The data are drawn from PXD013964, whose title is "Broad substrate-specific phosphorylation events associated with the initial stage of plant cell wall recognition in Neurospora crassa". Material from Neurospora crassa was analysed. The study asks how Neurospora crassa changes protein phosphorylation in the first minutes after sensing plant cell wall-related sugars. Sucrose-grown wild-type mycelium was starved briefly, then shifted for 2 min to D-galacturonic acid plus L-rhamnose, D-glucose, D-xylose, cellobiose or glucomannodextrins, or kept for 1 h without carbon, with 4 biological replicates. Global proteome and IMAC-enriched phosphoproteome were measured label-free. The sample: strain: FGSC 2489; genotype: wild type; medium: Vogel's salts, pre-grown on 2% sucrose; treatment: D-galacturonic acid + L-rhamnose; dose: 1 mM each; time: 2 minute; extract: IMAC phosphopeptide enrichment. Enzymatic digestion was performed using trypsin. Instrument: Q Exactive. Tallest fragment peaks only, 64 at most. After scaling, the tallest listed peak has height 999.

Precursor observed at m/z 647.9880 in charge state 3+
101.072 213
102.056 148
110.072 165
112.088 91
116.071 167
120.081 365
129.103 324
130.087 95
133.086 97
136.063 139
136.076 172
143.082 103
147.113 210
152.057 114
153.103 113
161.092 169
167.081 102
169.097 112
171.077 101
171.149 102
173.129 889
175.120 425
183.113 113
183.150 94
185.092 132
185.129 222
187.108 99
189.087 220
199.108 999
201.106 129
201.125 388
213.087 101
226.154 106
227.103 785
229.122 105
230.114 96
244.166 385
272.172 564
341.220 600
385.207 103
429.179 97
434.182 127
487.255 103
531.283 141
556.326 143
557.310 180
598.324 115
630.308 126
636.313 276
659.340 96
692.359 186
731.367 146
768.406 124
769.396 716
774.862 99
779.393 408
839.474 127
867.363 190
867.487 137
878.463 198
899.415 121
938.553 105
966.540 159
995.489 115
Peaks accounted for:
147.113: y1
692.359: y6
779.393: y7
878.463: y8
189.087: b2
531.283: b5
129.103: y1-H2O
130.087: y1-NH3
116.071: y2-NH3++
487.255: y4-NH3
171.077: b2-H2O
768.406: b8-H3PO4
966.540: b10-H3PO4
161.092: a2
101.072: imm(Q)
112.088: imm(R-NH3)
Matches:
1) STVSRPAS[+79.9663]VVVSSTQQTK [good]
Modifications: phosphorylation on S8
Monoisotopic mass: 1940.9568 Da
Precursor error: -7.5 ppm
Source protein: Myb transcription factor (NCU02315, V5ILL9)
Protein's organism: Neurospora crassa
Neutral mass: 1940.942 Da
Order not shown by the fragments: S1-T2, V3-R5, P6-V10, S13-T17